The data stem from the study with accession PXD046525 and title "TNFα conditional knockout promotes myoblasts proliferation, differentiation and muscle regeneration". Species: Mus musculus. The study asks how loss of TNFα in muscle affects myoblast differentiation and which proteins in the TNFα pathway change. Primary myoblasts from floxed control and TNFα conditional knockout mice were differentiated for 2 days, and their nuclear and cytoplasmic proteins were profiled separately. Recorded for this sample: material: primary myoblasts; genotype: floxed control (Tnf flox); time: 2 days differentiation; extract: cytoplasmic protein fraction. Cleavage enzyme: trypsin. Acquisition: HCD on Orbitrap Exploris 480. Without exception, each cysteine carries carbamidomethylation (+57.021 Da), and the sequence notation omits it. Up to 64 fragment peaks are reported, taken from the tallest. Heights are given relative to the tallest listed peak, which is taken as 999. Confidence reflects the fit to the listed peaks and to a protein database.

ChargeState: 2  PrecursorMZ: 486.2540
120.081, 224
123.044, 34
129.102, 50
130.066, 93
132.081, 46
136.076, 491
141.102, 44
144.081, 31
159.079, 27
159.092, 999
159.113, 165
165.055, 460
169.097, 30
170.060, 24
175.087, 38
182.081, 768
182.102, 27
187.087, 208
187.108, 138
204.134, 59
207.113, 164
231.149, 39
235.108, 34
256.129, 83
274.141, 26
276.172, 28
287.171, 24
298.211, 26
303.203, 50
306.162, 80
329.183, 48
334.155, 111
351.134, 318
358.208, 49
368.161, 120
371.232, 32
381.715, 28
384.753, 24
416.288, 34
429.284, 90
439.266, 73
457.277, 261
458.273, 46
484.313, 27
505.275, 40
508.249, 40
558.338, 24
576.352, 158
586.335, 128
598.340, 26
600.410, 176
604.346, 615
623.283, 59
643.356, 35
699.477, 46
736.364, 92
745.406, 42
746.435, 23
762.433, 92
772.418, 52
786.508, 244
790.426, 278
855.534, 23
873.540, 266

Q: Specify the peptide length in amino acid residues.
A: Number of residues: 8.

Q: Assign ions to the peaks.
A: y1 +Y 182.081; y2 +W 368.161; b3 +KGT 287.171; b4 +A 358.208; b5 +V 457.277; b6 +F 604.346; b7 +W 790.426; b2-NH3 169.097; b5-H2O 439.266; b6-H2O 586.335; b7-H2O 772.418; a5 429.284; a6 576.352; a7 762.433; FW-CO internal 306.162; GTAV internal 329.183; FW internal 334.155; imm F 120.081; imm Y 136.076; imm W 159.092

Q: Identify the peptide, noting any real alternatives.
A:
  KGTAVFWY - 0.98

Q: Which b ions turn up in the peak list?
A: b3, b4, b5, b6 and b7.

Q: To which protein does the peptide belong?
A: Prolyl 4-hydroxylase subunit alpha-1 (P4ha1, Q60715), residues 479 to 486 (shared; other genes: 1).

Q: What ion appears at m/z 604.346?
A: That peak, m/z 604.346, is b6: the first 6 residues (KGTAVF), charge 1+.

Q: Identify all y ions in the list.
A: y1 and y2.